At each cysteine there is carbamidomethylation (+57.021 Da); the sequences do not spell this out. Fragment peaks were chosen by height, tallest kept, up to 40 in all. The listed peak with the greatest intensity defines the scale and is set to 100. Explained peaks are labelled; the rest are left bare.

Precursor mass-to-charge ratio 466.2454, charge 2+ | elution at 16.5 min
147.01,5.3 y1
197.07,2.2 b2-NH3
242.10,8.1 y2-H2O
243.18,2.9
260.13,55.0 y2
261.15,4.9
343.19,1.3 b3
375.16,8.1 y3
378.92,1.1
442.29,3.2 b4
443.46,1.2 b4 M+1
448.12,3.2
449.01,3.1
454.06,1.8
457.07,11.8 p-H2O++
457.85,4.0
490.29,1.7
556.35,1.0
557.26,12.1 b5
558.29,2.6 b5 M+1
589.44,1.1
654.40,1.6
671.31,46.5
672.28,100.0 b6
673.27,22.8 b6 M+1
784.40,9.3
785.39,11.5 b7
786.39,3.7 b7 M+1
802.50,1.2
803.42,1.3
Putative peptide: GREVN[+0.9840]DLK
Conf.: high
Alternative assignments: none
Monoisotopic mass: 930.4771 Da
Explained intensity: 75%
Backbone bonds with an ion: 5 of 7
Organism: Homo sapiens

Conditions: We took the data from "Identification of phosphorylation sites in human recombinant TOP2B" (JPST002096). Sample source (organism): Homo sapiens. The sample: strain: HEK293 (protein source); material: recombinant deubiquitinated TOP2B protein, gel band; treatment: ERK2 kinase; method: nano C18 LC-MS/MS, LTQ-Orbitrap Velos Pro, CID top-10. Digestion: trypsin. The technique used to fragment the peptides was CID. Expect fragment mass errors of up to 0.5 m/z.